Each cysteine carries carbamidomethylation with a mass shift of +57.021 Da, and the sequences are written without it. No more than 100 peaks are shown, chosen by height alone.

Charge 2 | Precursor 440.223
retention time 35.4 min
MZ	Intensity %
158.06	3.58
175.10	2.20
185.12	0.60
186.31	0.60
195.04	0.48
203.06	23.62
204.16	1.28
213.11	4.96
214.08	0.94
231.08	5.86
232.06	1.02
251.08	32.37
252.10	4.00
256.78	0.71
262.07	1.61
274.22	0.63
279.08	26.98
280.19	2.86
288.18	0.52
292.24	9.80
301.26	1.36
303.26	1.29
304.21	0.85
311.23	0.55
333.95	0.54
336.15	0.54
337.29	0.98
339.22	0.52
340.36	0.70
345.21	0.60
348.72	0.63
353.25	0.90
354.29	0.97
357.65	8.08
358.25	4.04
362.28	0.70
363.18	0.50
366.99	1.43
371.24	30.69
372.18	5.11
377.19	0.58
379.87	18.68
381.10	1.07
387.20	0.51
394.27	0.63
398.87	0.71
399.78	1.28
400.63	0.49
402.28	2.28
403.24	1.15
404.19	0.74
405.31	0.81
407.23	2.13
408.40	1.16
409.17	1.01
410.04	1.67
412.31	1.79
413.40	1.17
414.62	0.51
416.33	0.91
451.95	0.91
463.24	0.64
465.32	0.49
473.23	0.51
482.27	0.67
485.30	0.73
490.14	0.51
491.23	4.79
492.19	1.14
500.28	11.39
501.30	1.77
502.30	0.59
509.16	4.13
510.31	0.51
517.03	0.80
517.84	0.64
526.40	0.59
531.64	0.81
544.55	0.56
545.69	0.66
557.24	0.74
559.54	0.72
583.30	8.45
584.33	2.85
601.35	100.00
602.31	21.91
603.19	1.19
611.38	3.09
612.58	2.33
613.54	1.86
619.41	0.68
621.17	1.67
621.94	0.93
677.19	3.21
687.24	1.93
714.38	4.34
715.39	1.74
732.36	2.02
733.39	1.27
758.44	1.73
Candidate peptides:
- FMTEPVR (0.99)
Theoretical neutral mass: 878.4320 Da; Bonds covered: 5 of 6; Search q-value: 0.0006; From protein: Probable eukaryotic initiation factor 4A (TCDM_08391, V5ASE8); Location: 216-222; Protein's organism: Trypanosoma cruzi; Neutral mass: 878.431 Da
Peak labels: y5 601.35; a2 251.08; y3 371.24; b2 279.08; y5 isotope 602.31; y4 500.28; y5-H2O²⁺ 292.24; y5-H2O 583.30; y6-H2O²⁺ 357.65; y3 isotope 372.18; b4-H2O 491.23; y6-H2O 714.38; b4 509.16; y1-NH3 158.06; y1 175.10; y6 732.36; y4 isotope 501.30; y6-H2O isotope 715.39; b4-H2O isotope 492.19; b4 isotope 510.31

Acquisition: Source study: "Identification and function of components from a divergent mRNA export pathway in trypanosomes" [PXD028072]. The material is from Trypanosoma cruzi Dm28c. Conditions of this sample: strain: Dm28c; treatment: pull-down bait TcSub2. Protease used: trypsin. Source instrument: LTQ Orbitrap XL ETD. Fragment m/z values are accurate only to about 0.5.